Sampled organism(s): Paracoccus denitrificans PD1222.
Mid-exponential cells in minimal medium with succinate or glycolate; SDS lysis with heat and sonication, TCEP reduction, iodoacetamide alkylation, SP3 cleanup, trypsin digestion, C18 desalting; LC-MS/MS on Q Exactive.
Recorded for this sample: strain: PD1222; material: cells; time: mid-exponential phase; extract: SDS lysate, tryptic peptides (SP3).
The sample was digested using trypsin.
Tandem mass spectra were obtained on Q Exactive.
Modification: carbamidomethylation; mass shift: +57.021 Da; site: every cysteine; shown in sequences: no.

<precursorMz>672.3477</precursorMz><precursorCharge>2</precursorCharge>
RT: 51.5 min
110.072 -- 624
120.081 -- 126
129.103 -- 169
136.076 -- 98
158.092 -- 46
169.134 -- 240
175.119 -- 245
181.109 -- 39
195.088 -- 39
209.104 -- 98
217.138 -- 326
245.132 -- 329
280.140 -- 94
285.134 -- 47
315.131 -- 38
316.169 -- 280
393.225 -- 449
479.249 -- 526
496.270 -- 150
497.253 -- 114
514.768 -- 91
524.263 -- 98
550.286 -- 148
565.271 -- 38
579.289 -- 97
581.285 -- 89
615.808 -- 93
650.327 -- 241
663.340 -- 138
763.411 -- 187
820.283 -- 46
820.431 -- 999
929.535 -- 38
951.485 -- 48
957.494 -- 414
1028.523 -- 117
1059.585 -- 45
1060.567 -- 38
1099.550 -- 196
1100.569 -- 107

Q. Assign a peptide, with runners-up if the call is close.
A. LMAAHGLAADAFR [99%]

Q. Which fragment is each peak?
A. Imm-H at 110.072, Imm-F at 120.081, y1-NH3 at 158.092, y1 at 175.119, internal-AH-CO at 181.109, internal-HG at 195.088, internal-AH at 209.104, a2 at 217.138, b2 at 245.132, internal-AAH at 280.140, b3 at 316.169, y3 at 393.225, y9++ at 479.249, a5 at 496.270, y10++ at 514.768, b5 at 524.263, y11++ at 550.286, y5 at 579.289, b6 at 581.285, y12++ at 615.808, y6 at 650.327, prec-H2O++ at 663.340, y7 at 763.411, y8 at 820.431, y9 at 957.494, y10 at 1028.523